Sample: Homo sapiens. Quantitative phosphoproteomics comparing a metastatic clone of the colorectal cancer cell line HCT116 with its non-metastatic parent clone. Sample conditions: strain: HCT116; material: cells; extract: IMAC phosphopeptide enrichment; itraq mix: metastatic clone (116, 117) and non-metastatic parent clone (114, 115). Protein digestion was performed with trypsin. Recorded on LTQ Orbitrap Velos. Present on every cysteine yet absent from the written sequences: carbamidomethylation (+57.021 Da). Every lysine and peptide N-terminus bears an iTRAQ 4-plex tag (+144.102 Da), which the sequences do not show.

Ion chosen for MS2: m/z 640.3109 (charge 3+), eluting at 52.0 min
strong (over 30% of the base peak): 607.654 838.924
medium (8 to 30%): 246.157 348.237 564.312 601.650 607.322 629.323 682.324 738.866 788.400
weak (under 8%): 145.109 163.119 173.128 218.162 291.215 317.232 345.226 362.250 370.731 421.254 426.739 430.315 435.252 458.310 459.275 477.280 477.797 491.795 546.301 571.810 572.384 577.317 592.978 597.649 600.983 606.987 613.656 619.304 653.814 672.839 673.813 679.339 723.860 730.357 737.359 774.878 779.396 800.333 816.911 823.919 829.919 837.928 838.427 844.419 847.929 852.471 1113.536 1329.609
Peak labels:
whole tag	145.109
a1	218.162
b1	246.157
y1	291.215
a2	317.232
b2	345.226
y2	348.237
b6-H3PO4^2+	370.731
a3	430.315
b7-H3PO4^2+	435.252
b3	458.310
y3-H2O	459.275
y3	477.280
b8-H3PO4^2+	491.795
y4-H2O	546.301
y4	564.312
b9-H3PO4^2+	571.810
parent-H3PO4^3+	607.654
y9^2+	619.304
b10-H3PO4^2+	629.323
y10-H3PO4^2+	653.814
b11-H3PO4^2+	672.839
y5	679.339
b5	682.324
b12-H3PO4^2+	737.359
y12-H3PO4^2+	738.866
y13-H3PO4^2+	788.400
b6	838.427
Proposed sequence: TVLGS[Phospho]RELCDSEGK (high)
Modifications: phosphorylation on S5; Elemental formula: C70[13C]6H132N21[15N]2O30PS; Theoretical neutral mass: 1917.9111 Da; Precursor error: -0.1 ppm; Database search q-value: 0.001; Protein match: Ataxin-1-like (ATXN1L, P0C7T5); Protein positions: 611-624